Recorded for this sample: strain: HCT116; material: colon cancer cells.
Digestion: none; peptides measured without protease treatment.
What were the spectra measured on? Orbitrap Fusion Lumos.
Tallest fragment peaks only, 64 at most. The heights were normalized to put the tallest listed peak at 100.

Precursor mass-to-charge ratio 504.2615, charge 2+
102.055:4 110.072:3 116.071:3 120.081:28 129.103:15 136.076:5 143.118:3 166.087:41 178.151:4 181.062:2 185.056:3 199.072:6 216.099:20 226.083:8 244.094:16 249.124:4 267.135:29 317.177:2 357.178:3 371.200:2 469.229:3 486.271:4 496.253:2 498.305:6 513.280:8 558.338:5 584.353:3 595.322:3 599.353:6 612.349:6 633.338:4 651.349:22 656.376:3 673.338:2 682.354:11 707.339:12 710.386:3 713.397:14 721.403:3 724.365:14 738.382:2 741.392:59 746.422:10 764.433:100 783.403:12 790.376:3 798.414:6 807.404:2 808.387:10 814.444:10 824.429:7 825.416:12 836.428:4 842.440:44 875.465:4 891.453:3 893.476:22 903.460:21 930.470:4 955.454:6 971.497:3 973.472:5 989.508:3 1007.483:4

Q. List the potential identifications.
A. NEIRLDTF (prob. 99%)

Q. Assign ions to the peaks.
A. 166.087: y1, 267.135: y2, 651.349: y5, 764.433: y6, 893.476: y7, 244.094: b2, 357.178: b3, 513.280: b4, 741.392: b6, 371.200: b6++, 842.440: b7, 249.124: y2-H2O, 633.338: y5-H2O, 746.422: y6-H2O, 875.465: y7-H2O, 226.083: b2-H2O, 496.253: b4-NH3, 724.365: b6-NH3, 824.429: b7-H2O, 825.416: b7-NH3, 216.099: a2, 713.397: a6, 814.444: a7, 486.271: int. RLDT, 498.305: int. IRLD, 102.055: Imm-E, 120.081: Imm-F

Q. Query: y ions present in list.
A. y1, y2, y5, y6 and y7.